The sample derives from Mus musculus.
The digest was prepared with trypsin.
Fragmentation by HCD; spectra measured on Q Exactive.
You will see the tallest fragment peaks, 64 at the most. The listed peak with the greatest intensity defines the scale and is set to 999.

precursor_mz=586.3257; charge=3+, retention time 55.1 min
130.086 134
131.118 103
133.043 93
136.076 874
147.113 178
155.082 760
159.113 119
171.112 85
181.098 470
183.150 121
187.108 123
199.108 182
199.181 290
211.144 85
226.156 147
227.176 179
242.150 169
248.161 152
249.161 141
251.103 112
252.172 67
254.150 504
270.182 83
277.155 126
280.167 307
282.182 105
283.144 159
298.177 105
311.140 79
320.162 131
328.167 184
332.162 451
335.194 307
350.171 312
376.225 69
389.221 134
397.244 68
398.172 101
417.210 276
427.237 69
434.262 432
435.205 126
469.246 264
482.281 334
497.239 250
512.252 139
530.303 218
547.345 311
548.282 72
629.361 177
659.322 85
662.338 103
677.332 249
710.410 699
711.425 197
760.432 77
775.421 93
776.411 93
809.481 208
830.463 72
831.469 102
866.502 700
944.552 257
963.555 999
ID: VSYFPTVPGVYIVSTK
Chance of being right: 99%
Next best: none
Mods: none
Formula: C85H129N17O23
Calculated monoisotopic mass: 1755.9447 Da
Precursor error: +6.0 ppm
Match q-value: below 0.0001
Protein: Filamin-B (Flnb, Q80X90)
Species: Mus musculus
Fragment annotation:
130.086,y1-NH3
136.076,imm(Y)
147.113,y1
155.082,int PG
159.113,a2
171.112,int PT-CO
181.098,int PT-H2O
187.108,b2
199.108,int PT
248.161,y2
249.161,int YI-CO
251.103,int SY
254.150,int VPG
277.155,int YI
280.167,int PTV-H2O
283.144,int YF-CO
298.177,int PTV
311.140,int YF
320.162,int GVY
332.162,b3-H2O
335.194,y3
350.171,b3
376.225,int VYI
398.172,int SYF
434.262,y4
469.246,a4
482.281,y9++
497.239,b4
530.303,int PGVYI
547.345,y5
677.332,b6-H2O
710.410,y6
809.481,y7
866.502,y8
963.555,y9